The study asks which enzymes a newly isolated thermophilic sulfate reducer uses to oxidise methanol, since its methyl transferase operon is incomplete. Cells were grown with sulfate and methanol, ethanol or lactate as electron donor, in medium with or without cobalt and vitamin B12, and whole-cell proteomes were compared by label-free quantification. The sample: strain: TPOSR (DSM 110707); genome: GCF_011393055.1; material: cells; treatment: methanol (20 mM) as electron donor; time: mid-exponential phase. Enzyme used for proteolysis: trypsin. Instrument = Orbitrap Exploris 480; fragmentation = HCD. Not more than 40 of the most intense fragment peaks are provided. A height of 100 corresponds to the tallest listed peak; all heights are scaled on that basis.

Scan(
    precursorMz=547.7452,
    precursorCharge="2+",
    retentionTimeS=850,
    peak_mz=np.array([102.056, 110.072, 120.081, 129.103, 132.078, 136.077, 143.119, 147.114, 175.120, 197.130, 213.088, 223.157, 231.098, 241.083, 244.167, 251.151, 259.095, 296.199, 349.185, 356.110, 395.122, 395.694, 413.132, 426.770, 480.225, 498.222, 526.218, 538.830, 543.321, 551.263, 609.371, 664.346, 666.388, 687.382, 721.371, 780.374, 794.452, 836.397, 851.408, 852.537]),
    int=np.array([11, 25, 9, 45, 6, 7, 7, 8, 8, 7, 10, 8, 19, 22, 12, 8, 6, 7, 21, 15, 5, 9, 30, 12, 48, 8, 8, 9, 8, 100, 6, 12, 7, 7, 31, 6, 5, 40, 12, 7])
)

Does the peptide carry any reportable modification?
No, there is none to report.

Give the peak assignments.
{"a1": 102.06, "y1": 175.12, "a2": 231.10, "b2-H2O": 241.08, "b2": 259.10, "y3": 349.19, "b3-H2O": 356.11, "b4-H2O": 413.13, "y4": 480.23, "b5-H2O": 526.22, "y5": 551.26, "y6": 664.35, "y7": 721.37, "y8": 836.40}

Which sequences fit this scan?
EEDGLAMSSR, probability 0.99

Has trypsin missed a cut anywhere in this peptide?
Zero missed sites.

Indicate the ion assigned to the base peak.
The peak at m/z 551.263 is y5: the last 5 residues (AMSSR), charge 1+.

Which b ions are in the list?
b2.

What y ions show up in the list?
y1, y3, y4, y5, y6, y7 and y8.